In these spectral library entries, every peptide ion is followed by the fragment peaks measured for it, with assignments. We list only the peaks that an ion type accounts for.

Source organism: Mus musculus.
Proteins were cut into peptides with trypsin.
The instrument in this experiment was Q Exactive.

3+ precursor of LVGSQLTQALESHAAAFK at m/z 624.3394
147.110=78.6 y1
255.108=40.7 internal-GSQ-H2O
273.118=81.7 internal-GSQ
294.180=43.9 y2
365.218=28.0 y3
436.253=30.2 y4
507.291=39.8 y5
637.331=24.5 y12++
644.350=38.4 y6
731.379=74.0 y7
860.421=82.9 y8
973.505=90.9 y9
1044.544=100.0 y10
1155.575=39.3 y11-NH3
1172.603=45.1 y11
1173.608=47.4 y11 isotope
1273.650=71.1 y12
Posterior probability: 99%

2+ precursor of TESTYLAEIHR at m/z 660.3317
102.055=28.6 immonium E
110.071=36.1 immonium H
136.075=78.6 immonium Y
158.090=12.4 y1-NH3
175.117=63.7 y1
203.102=100.0 a2
231.097=84.4 b2
237.122=13.5 internal-TY-CO
265.118=9.1 internal-TY
300.118=20.4 b3-H2O
312.178=17.0 y2
318.128=10.8 b3
401.166=17.4 b4-H2O
425.260=22.3 y3
554.304=31.1 y4
625.340=74.7 y5
738.424=75.7 y6
901.487=44.6 y7
1002.538=20.9 y8
1089.565=40.1 y9
Posterior probability: 99%

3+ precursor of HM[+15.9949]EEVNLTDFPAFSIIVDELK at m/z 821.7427
169.097=46.8 internal-PA
200.137=11.9 internal-NL-CO
213.157=6.0 internal-IV
217.079=10.4 internal-TD
221.102=6.2 b2-CH4SO
228.132=11.2 internal-NL
229.115=6.3 internal-EV
235.105=12.3 internal-FS
260.194=16.9 y2
285.098=12.3 b2
316.164=18.8 internal-FPA
358.158=6.6 internal-EEV
371.225=11.8 y3-H2O
389.233=10.9 y3
403.193=15.9 internal-PAFS
414.137=7.1 b3
444.204=6.5 internal-NLTD
457.224=9.3 internal-IVDE
504.257=23.6 y4
516.279=10.3 internal-PAFSI
543.177=25.4 b4
578.248=10.7 b5-CH4SO
603.329=32.6 y5
614.255=6.5 a5
616.350=5.9 y11++
629.359=13.3 internal-PAFSII
642.248=35.9 b5
692.290=10.4 b12-NH3++
716.411=45.8 y6
756.288=100.0 b6
805.375=13.8 b7-CH4SO
829.497=21.1 y7
869.368=23.5 b7
916.527=40.7 y8
1021.443=20.4 b9-CH4SO
1063.592=46.9 y9
1067.436=9.9 b9-H2O
1085.439=75.4 b9
1134.641=32.2 y10
1168.511=14.2 b10-CH4SO
1231.683=79.6 y11
1493.773=7.4 y13
Posterior probability: 99%

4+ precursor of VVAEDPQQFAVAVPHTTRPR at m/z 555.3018
175.117=33.8 y1
199.141=100.0 b2
272.166=25.7 y2
316.112=31.4 internal-AED
354.175=40.8 internal-PQQ
389.216=14.9 internal-FAVA
424.227=14.4 y7-NH3++
432.741=55.2 y7++
514.248=60.1 b5
517.794=34.4 y9++
567.329=44.3 y10++
602.845=53.6 y11++
630.370=13.4 y5
676.381=51.0 y12++
739.355=17.3 b7
740.412=27.2 y13++
804.437=16.9 y14++
847.450=39.2 y7-NH3
852.963=17.6 y15++
864.475=70.2 y7
867.408=31.6 b8
Posterior probability: 99%

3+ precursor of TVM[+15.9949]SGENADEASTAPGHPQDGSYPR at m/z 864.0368
201.123=16.8 b2
207.079=4.8 internal-M[+15.9949]S-CO
235.074=17.6 internal-M[+15.9949]S
348.158=13.8 b3
421.139=6.9 internal-M[+15.9949]SGE
579.287=43.1 y5
605.783=19.0 y11++
694.312=6.3 y6
735.338=10.2 y14++
770.858=7.7 y15++
892.896=9.6 y17++
919.423=100.0 y8
928.407=5.2 y18++
1056.484=7.2 y9
1113.471=25.3 y22-NH3++
1210.557=79.9 y11
1281.594=14.0 y12
1382.647=6.2 y13
1469.667=10.9 y14
1540.713=5.3 y15
Posterior probability: 99%